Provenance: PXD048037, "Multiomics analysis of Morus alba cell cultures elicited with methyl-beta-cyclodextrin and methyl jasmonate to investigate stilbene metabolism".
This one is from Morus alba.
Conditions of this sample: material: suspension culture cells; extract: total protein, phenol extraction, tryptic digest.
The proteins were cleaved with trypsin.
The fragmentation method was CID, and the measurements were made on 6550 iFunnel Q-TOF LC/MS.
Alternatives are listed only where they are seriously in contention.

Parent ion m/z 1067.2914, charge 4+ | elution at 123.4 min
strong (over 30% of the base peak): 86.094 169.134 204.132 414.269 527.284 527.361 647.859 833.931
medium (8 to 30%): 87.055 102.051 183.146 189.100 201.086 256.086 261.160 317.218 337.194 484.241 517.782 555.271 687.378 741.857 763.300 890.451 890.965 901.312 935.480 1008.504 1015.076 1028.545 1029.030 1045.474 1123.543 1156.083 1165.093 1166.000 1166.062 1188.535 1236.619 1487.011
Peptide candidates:
1. AAIRDPDPVVFLENELLYGESFPVSAEALDSSFC[+57.0215]LPIGK (90%)
Modifications: carbamidomethylation on C34
Formula: C194H297N45O61S
Calculated monoisotopic mass: 4265.1242 Da
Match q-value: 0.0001
Order not fixed by the main ion series: A1-D5, P6-V9, F11-L12, E13-E15, L17-Y18, G19-S21, F22-A28, S31-F33, G38-K39
Ions assigned:
| m/z | ion |
|---|---|
| 204.132 | y2 |
| 317.218 | y3 |
| 414.269 | y4 |
| 527.361 | y5 |
| 687.378 | y6 |
| 1008.504 | y9 |
| 1123.543 | y10 |
| 1236.619 | y11 |
| 527.284 | b5 |
| 935.480 | b9 |
| 517.782 | b10^2 |
| 647.859 | b12^2 |
| 833.931 | b15^2 |
| 890.451 | b16^2 |
| 1028.545 | b18^2 |
| 1165.093 | b21^2 |
| 1156.083 | b21-H2O^2 |
| 201.086 | int AE |
| 261.160 | int FL |
| 484.241 | int PVSAE |
| 555.271 | int PVSAEA |
| 86.094 | Imm-L/I |
| 87.055 | Imm-N |